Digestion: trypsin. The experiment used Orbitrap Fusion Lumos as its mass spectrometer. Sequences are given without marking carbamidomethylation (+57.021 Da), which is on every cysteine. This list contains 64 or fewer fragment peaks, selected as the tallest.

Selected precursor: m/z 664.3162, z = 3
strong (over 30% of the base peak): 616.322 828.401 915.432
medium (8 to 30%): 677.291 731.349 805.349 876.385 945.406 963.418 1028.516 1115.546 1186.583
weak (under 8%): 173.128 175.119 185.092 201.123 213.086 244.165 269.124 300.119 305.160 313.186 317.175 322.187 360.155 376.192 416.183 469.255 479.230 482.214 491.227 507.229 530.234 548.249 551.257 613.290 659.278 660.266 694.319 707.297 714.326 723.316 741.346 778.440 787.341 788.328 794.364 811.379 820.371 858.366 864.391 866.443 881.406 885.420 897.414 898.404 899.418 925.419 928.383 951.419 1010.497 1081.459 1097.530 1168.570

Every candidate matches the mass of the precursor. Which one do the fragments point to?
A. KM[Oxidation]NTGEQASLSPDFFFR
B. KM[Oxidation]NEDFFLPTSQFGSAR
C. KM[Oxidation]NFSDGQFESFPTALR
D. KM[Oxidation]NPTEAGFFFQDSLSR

Selected: A, KM[Oxidation]NTGEQASLSPDFFFR. For the b and y ions, the match counts are 17 for A, 2 for B, 2 for C and 1 for D.

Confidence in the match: secure, 99%
Fragment assignments:
| m/z | ion |
|---|---|
| 175.119 | y1 |
| 322.187 | y2 |
| 469.255 | y3 |
| 616.322 | y4 |
| 731.349 | y5 |
| 828.401 | y6 |
| 915.432 | y7 |
| 1028.516 | y8 |
| 1115.546 | y9 |
| 1186.583 | y10 |
| 491.227 | b4 |
| 548.249 | b5 |
| 677.291 | b6 |
| 805.349 | b7 |
| 876.385 | b8 |
| 963.418 | b9 |
| 482.214 | b9++ |
| 305.160 | y2-NH3 |
| 714.326 | y5-NH3 |
| 811.379 | y6-NH3 |
| 897.414 | y7-H2O |
| 898.404 | y7-NH3 |
| 1097.530 | y9-H2O |
| 1168.570 | y10-H2O |
| 530.234 | b5-H2O |
| 613.290 | b6-CH4SO |
| 659.278 | b6-H2O |
| 660.266 | b6-NH3 |
| 741.346 | b7-CH4SO |
| 787.341 | b7-H2O |
| 788.328 | b7-NH3 |
| 899.418 | b9-CH4SO |
| 945.406 | b9-H2O |
| 173.128 | internal SL-CO |
| 185.092 | internal SP |
| 201.123 | internal SL |
| 213.086 | internal PD |
| 300.119 | internal SPD |
| 360.155 | internal PDF |